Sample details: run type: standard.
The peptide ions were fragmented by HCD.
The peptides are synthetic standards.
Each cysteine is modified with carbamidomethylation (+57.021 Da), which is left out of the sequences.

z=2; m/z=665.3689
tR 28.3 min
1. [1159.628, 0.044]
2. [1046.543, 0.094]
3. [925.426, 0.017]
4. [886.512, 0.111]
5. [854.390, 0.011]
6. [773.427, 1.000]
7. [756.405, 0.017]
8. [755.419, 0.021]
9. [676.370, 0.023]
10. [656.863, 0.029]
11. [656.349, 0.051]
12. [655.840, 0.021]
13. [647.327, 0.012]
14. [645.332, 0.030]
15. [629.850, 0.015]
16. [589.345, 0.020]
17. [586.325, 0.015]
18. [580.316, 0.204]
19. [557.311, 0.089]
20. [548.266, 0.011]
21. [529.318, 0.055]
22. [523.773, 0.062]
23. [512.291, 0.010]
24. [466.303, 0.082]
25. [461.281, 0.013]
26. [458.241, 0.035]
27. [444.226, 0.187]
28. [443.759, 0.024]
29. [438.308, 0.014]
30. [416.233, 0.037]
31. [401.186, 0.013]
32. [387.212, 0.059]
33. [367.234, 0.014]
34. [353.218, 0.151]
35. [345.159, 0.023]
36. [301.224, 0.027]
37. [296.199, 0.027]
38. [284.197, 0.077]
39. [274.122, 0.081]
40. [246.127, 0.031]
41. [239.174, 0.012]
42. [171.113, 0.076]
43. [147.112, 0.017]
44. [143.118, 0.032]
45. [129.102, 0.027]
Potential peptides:
- AVLCIPSGAGRTK: 99%
Monoisotopic mass: 1328.7235 Da
Explained intensity: 81%
Order not shown by the fragments: G8-A9, G10-T12
Fragment matches:
y1-H2O 129.102
a2 143.118
y1 147.112
b2 171.113
int. LC-CO 246.127
int. LC 274.122
b3 284.197
y8++ 387.212
a4 416.233
y9++ 443.759
b4 444.226
y4 461.281
y10++ 523.773
a5 529.318
b5 557.311
y11++ 580.316
y6 589.345
y12++ 629.850
prec-NH3++ 656.863
y7 676.370
y8-H2O 755.419
y8-NH3 756.405
y8 773.427
y9 886.512
y10 1046.543
y11 1159.628